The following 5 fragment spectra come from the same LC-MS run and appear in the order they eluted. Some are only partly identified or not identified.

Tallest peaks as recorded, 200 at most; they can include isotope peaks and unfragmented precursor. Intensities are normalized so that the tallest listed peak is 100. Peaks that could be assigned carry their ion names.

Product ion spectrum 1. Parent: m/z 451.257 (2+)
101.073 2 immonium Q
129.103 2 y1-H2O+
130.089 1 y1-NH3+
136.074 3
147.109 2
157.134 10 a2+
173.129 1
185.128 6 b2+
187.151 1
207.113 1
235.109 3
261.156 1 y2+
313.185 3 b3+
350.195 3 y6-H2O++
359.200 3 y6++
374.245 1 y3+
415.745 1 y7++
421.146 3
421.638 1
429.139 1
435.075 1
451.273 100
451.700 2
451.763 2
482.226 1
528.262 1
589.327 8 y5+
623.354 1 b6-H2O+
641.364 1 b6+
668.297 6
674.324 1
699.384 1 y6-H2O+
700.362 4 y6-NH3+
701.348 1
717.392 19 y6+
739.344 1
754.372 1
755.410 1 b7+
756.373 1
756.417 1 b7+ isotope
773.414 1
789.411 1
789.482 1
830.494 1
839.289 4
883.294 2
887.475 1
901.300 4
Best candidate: AIQSQLNK [90%]
PTMs: none

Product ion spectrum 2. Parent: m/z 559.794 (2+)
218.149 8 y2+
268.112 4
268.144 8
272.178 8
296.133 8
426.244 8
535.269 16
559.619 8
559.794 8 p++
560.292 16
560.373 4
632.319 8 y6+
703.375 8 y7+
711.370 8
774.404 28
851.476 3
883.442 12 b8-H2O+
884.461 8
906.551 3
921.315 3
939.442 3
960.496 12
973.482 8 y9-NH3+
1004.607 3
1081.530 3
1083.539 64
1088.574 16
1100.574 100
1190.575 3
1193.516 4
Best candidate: KWTAADIDAK [45%]

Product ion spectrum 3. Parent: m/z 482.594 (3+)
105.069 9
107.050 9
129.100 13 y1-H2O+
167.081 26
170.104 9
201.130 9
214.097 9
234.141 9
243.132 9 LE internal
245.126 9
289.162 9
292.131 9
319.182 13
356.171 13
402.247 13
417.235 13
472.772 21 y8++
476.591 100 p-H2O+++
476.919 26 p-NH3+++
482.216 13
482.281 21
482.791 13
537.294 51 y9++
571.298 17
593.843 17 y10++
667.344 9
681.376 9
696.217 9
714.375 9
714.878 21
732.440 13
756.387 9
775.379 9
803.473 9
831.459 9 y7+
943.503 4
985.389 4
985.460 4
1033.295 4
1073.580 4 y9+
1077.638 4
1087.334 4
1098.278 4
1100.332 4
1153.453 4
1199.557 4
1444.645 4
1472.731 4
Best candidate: QMLEIEELKGQK [55%]

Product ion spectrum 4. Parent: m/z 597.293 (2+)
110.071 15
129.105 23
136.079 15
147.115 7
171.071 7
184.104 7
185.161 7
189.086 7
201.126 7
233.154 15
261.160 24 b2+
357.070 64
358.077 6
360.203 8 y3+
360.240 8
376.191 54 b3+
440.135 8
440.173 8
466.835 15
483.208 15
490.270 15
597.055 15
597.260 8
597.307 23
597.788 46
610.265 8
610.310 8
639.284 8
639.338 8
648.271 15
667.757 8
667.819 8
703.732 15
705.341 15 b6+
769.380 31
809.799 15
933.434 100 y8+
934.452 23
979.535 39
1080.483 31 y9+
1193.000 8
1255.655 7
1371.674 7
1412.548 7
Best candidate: IFDLESENAR [65%]

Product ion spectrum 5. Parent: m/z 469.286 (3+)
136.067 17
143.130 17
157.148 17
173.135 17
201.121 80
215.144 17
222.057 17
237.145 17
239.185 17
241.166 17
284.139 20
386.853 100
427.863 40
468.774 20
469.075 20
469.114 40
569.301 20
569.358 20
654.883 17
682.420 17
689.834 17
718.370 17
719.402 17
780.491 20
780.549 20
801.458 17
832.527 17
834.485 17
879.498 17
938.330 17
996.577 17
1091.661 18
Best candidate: unknown

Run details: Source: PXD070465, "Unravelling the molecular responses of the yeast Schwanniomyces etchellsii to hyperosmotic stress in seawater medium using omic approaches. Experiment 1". Proteins were digested with trypsin. Tandem mass spectra were obtained on TripleTOF 6600+.